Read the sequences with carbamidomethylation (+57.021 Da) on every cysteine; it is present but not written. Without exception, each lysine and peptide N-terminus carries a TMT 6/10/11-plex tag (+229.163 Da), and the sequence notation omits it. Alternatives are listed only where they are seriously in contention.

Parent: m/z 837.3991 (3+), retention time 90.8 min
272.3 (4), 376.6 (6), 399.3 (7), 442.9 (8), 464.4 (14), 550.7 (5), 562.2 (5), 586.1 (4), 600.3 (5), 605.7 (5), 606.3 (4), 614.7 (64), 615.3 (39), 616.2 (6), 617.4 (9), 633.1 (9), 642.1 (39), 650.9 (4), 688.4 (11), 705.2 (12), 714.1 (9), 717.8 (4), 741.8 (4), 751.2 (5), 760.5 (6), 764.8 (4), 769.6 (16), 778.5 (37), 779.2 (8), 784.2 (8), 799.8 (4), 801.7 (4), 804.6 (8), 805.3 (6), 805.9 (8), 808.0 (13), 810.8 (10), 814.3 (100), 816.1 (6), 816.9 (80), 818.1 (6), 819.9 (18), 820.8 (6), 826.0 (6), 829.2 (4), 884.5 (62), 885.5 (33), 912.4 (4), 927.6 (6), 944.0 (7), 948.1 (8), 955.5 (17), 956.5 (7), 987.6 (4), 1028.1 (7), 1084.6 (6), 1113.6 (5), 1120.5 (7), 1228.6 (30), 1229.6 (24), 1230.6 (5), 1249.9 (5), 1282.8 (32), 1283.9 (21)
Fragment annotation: 272.3 y2, 617.4 y5, 688.4 y6, 884.5 y8, 442.9 y8 2+, 955.5 y9, 1084.6 y10, 1282.8 y12, 642.1 y12 2+, 927.6 b6, 464.4 b6 2+, 1113.6 b7, 1228.6 b8, 614.7 b8 2+, 714.1 b10 2+, 778.5 b11 2+, 814.3 b12 2+, 600.3 y5-NH3, 633.1 y12-H2O 2+, 769.6 b11-H2O 2+, 705.2 b10-H2O 2+ or b10-NH3 2+, 885.5 y8 isotope, 956.5 y9 isotope, 1229.6 b8 isotope, 1283.9 y12 isotope
Best candidate: VQHSMDWDPTEAPVASEEPR - probable
Elemental formula: C105[13C]4H165N28[15N]O37S
Monoisotopic mass: 2509.1746 Da
Explained intensity: 62%
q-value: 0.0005
Source protein: Narbonolide/10-deoxymethynolide synthase PikA1 (PAPYR_8948, A0ABQ8U9J5)
Position in protein: 7643-7662
Species: Paratrimastix pyriformis
Termini: one end was not made by the enzyme
Stretches of unproven order: V1-D6, P9-T10, P13-V14, S16-E18, P19-R20

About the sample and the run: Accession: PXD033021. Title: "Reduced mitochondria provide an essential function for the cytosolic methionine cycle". This one is from Paratrimastix pyriformis. The sample: material: cells; tmt channels: differential centrifugation subcellular fractions (LOPIT). The sample was digested using trypsin. Instrument: Orbitrap Fusion (fragmentation by CID). Expect fragment mass errors of up to 0.5 m/z.